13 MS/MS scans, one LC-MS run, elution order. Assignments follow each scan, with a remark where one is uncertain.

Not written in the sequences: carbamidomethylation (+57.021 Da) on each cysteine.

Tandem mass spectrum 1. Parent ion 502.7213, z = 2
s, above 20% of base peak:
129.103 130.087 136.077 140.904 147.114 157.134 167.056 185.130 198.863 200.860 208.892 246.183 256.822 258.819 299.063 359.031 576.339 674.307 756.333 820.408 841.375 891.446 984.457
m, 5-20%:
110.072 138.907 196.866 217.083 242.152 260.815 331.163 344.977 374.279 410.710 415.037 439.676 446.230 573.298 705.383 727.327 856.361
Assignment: YNDDTVQK with a sodium ion in place of a proton (+21.982 Da) (unlocalised) (uncertain)
Fragment matches: {"y1-H2O": 129.10, "y1-NH3": 130.09, "Y immonium": 136.08, "y1": 147.11, "y6": 727.33, "y7": 841.38}

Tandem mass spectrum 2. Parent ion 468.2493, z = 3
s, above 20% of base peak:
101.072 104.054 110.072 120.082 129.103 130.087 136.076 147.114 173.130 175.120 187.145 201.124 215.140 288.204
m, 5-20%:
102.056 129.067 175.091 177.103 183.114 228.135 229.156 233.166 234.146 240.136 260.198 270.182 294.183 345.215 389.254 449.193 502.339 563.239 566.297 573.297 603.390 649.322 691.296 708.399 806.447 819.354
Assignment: TLIGVVQQNCNR with an M+1 precursor (probable)
Fragment matches: {"Q immonium": 101.07, "y1": 175.12, "a2": 187.15, "b2": 215.14, "y3": 449.19, "y4": 563.24, "y5": 691.30, "y6": 819.35}

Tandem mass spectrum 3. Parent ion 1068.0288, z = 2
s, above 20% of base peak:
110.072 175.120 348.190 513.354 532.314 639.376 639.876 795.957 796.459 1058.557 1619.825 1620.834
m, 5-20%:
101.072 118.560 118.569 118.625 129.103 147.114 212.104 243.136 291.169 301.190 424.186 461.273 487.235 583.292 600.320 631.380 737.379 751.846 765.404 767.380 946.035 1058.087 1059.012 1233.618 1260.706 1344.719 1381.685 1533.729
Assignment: NPGAFIHYSNSAQDVAIGGSK with an M+2 precursor (secure)
Fragment matches: {"Q immonium": 101.07, "H immonium": 110.07, "y1-H2O": 129.10, "y1": 147.11, "b2": 212.10, "y3": 291.17, "y4": 348.19, "y5": 461.27, "b5": 487.24, "y6": 532.31, "b6-NH3": 583.29, "b6": 600.32, "y7": 631.38, "b7": 737.38, "b14^2": 751.85, "y15^2": 767.38, "y13": 1233.62, "y15": 1533.73}

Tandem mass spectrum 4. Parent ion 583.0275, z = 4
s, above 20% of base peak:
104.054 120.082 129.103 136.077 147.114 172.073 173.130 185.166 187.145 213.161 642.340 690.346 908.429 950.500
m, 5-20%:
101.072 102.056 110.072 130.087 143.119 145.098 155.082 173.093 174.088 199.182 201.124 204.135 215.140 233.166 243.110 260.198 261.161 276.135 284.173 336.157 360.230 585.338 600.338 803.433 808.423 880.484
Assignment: NSDKYQSFTIEQNMPNFHK with an M+1 precursor (uncertain)
Fragment matches: {"Q immonium": 101.07, "E immonium": 102.06, "M immonium": 104.05, "H immonium": 110.07, "F immonium": 120.08, "y1-H2O": 129.10, "y1-NH3": 130.09, "Y immonium": 136.08, "y1": 147.11, "a2": 174.09, "y2": 284.17, "internal-SFT": 336.16, "y5": 642.34}

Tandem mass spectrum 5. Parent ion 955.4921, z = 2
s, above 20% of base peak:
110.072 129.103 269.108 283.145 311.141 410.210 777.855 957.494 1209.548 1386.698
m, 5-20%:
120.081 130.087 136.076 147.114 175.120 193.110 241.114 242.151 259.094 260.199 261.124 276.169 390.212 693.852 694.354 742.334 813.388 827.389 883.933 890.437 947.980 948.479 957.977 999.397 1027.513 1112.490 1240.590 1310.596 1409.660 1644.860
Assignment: FYVIPYVHDEEELKK with an M+1 precursor (probable)
Fragment matches: {"H immonium": 110.07, "F immonium": 120.08, "y1-H2O": 129.10, "y1-NH3": 130.09, "Y immonium": 136.08, "y1": 147.11, "internal-EE": 259.09, "internal-PY": 261.12, "a2": 283.15, "b2": 311.14, "b3": 410.21, "y11^2": 693.85, "y11^2 M+1": 694.35, "y8": 1027.51, "y11": 1386.70}

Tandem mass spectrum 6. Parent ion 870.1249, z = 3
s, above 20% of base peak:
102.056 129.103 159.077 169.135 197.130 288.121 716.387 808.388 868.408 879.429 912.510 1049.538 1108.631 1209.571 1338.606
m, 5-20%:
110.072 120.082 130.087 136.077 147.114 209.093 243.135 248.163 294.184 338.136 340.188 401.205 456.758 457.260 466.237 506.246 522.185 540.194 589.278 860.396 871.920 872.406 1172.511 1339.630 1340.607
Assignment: EPESDIKETTTAPVPVPVPIEETK with an M+2 precursor (probable)
Fragment matches: {"a1": 102.06, "y1-H2O": 129.10, "y1-NH3": 130.09, "y1": 147.11, "b2-H2O": 209.09, "y2": 248.16, "internal-PVP": 294.18, "b3-H2O": 338.14, "internal-PIE": 340.19, "y8^2": 456.76, "y8^2 M+1": 457.26, "y4": 506.25, "b5-H2O": 540.19, "y6": 716.39, "y8": 912.51, "y10": 1108.63}

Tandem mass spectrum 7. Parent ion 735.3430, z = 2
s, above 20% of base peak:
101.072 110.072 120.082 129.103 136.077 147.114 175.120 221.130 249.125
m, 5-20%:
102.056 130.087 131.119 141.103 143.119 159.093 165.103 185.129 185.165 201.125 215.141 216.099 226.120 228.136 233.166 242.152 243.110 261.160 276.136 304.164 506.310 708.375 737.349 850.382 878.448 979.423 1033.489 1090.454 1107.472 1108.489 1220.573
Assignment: TFLQEDSFYYR with an M+1 precursor (secure)
Fragment matches: {"Q immonium": 101.07, "E immonium": 102.06, "F immonium": 120.08, "Y immonium": 136.08, "y1": 175.12, "a2": 221.13, "internal-FL-CO": 233.17, "internal-LQ": 242.15, "b2": 249.13, "internal-FL": 261.16, "y6": 850.38, "y7": 979.42, "y8-NH3": 1090.45, "y8": 1107.47, "y9": 1220.57}

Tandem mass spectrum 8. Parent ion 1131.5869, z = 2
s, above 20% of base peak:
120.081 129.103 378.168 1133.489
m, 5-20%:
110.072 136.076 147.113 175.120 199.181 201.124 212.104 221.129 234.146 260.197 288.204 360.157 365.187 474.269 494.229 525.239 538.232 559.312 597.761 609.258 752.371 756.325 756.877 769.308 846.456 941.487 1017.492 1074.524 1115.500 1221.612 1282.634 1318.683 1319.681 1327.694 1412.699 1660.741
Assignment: KVLFLEDDDIAHIYDGELR with an M+1 precursor (probable)
Fragment matches: {"H immonium": 110.07, "F immonium": 120.08, "Y immonium": 136.08, "y1": 175.12, "y2": 288.20, "y4": 474.27, "y6": 752.37, "y17^2": 1017.49, "y14": 1660.74}

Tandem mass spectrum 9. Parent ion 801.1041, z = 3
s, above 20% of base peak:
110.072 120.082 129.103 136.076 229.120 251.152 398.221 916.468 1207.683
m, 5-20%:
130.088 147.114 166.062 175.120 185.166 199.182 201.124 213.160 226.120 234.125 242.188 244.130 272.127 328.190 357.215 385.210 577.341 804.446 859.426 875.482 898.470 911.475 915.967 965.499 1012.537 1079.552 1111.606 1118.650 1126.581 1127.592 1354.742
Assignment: IKDLVIFSDELNHASMIQGIR with an M+2 precursor (secure)
Fragment matches: {"H immonium": 110.07, "F immonium": 120.08, "y1": 175.12, "b2": 242.19, "internal-DLV": 328.19, "b3": 357.22, "y7": 804.45, "y15^2": 859.43, "y8": 875.48, "b16-H2O^2": 898.47, "y16^2": 915.97, "y16^2 M+1": 916.47, "y17^2": 965.50, "y9": 1012.54, "y19^2": 1079.55, "y10": 1126.58, "y10 M+1": 1127.59}

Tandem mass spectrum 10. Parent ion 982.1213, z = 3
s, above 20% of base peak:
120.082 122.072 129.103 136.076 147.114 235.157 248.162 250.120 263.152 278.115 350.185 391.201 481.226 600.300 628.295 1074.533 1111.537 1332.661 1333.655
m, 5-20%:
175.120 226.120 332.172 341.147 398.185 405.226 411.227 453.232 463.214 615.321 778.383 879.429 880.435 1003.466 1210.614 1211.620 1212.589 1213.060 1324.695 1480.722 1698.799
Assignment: NYLEGFVDWCDKNLDGPDKEIMER with an M+1 precursor (uncertain)
Fragment matches: {"F immonium": 120.08, "Y immonium": 136.08, "y1": 175.12, "a2": 250.12, "b2": 278.12, "b3": 391.20, "y16^2": 1003.47, "y9": 1074.53}

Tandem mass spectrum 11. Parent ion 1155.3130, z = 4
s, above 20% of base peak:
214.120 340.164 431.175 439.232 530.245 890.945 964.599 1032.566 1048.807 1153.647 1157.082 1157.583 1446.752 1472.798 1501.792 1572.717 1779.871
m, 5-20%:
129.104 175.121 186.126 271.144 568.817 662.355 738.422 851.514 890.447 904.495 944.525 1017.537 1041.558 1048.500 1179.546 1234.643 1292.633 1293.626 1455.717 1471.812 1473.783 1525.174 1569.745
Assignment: KIFNTGEINIEVLPPVSTSDWETHEDVTNACNNIRDDMIK with an M+3 precursor (uncertain)
Fragment matches: {"y1-H2O": 129.10, "b3-H2O^2": 186.13, "b9": 1017.54, "y27^3": 1048.81, "b13": 1471.81, "y27^2": 1572.72}

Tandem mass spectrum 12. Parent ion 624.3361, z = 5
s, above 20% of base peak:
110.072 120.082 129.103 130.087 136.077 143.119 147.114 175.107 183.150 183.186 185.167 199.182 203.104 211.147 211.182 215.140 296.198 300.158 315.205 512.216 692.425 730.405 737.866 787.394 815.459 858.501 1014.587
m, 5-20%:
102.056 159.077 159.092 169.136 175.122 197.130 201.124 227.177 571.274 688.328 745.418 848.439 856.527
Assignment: not identified

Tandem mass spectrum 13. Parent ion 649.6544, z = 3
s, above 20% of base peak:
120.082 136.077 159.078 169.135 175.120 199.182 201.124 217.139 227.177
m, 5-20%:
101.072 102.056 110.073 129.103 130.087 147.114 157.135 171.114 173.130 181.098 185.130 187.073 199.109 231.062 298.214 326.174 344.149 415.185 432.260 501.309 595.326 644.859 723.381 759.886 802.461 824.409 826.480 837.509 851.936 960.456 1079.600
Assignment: DALEDDGLLFLQYSGLR, carrying a sodium ion in place of a proton (+21.982 Da) at an undetermined site (uncertain)
Fragment matches: {"Q immonium": 101.07, "E immonium": 102.06, "F immonium": 120.08, "Y immonium": 136.08, "a2": 159.08, "y1": 175.12, "b2": 187.07, "y4": 432.26, "y5": 595.33, "y6": 723.38, "y13^2": 759.89, "y14^2": 824.41, "y9-NH3": 1079.60}

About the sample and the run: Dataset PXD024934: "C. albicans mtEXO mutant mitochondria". Source species: Candida albicans. Conditions of this sample: material: isolated mitochondria; extract: FASP trypsin digest. The proteins were cleaved with trypsin. Acquisition details: instrument LTQ Orbitrap Elite, fragmentation HCD.